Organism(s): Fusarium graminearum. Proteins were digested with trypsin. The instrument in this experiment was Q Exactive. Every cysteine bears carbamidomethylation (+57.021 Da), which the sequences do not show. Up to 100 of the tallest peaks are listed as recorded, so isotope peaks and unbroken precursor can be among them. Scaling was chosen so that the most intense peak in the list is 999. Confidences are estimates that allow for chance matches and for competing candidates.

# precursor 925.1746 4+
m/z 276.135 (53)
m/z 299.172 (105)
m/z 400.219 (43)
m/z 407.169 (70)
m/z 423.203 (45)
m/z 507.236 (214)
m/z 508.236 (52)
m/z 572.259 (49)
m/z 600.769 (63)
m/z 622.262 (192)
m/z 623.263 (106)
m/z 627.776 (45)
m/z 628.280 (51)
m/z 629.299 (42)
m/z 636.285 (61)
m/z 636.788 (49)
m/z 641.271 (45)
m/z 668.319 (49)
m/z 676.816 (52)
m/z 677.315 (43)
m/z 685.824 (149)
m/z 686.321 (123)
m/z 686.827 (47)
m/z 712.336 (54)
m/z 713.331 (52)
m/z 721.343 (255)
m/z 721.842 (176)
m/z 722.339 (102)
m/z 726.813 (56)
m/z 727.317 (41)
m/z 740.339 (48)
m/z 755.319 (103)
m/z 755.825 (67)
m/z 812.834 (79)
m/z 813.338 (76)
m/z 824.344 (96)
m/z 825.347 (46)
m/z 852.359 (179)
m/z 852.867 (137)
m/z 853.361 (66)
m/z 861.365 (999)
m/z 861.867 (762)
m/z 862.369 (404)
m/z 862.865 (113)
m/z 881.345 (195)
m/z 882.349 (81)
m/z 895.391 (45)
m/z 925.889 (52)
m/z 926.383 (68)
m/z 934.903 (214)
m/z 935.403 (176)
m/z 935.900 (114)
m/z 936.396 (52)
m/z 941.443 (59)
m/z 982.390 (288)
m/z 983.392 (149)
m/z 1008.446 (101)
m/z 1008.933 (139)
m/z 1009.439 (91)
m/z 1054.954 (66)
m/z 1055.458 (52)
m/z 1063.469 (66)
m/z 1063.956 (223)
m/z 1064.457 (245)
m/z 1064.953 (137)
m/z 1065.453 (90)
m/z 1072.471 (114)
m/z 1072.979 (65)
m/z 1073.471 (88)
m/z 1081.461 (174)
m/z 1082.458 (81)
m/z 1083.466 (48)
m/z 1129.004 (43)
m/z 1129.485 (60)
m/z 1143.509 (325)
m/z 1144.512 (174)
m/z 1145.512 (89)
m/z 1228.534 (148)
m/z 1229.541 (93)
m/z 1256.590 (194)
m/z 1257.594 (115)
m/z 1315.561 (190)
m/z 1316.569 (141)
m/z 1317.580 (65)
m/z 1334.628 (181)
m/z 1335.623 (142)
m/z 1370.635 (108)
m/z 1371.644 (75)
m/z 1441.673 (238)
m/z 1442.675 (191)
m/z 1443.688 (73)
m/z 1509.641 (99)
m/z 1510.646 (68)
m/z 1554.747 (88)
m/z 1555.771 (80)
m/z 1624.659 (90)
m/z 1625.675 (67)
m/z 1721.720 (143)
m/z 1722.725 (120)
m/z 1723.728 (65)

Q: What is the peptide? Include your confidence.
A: AVQTFAGHESDINAIQFFPDGHSFVTGSDDATCR [99%]

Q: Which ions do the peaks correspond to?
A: 507.236 = y4; 622.262 = y5; 881.345 = y8; 982.390 = y9; 1081.461 = y10; 1228.534 = y11; 1315.561 = y12; 726.813 = y13++; 1509.641 = y14; 755.319 = y14++; 1624.659 = y15; 812.834 = y15++; 1721.720 = y16; 861.365 = y16++; 934.903 = y17++; 1008.446 = y18++; 1072.471 = y19++; 1129.004 = y20++; 299.172 = b3; 400.219 = b4; 941.443 = b9; 1143.509 = b11; 572.259 = b11++; 1256.590 = b12; 1370.635 = b13; 685.824 = b13++; 1441.673 = b14; 721.343 = b14++; 1554.747 = b15; 852.359 = y16-H2O++; 1063.956 = y19-NH3++; 676.816 = b13-H2O++; 712.336 = b14-H2O++; 276.135 = internal QF; 407.169 = internal PDGH; 423.203 = internal QFF; 641.271 = internal PDGHSF; 508.236 = y4 13C; 623.263 = y5 13C; 677.315 = b13-H2O++ 13C; 686.321 = b13++ 13C; 686.827 = b13++ 13C2; 721.842 = b14++ 13C; 722.339 = b14++ 13C2; 727.317 = y13++ 13C; 755.825 = y14++ 13C; 813.338 = y15++ 13C; 852.867 = y16-H2O++ 13C; 861.867 = y16++ 13C; 862.369 = y16++ 13C2; 862.865 = y16++ 13C3; 882.349 = y8 13C; 935.403 = y17++ 13C; 935.900 = y17++ 13C2; 936.396 = y17++ 13C3; 983.392 = y9 13C; 1064.457 = y19-NH3++ 13C; 1064.953 = y19-NH3++ 13C2; 1065.453 = y19-NH3++ 13C3; 1072.979 = y19++ 13C; 1073.471 = y19++ 13C2; 1082.458 = y10 13C; 1083.466 = y10 13C2; 1144.512 = b11 13C; 1145.512 = b11 13C2; 1229.541 = y11 13C; 1257.594 = b12 13C; 1316.569 = y12 13C; 1317.580 = y12 13C2; 1371.644 = b13 13C; 1442.675 = b14 13C; 1443.688 = b14 13C2; 1510.646 = y14 13C; 1625.675 = y15 13C; 1722.725 = y16 13C; 1723.728 = y16 13C2

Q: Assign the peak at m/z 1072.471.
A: At m/z 1072.471: y19++, corresponding to the last 19 residues (QFFPDGHSFVTGSDDATCR), charge 2+.

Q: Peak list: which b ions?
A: b3, b4, b9, b11, b12, b13, b14 and b15.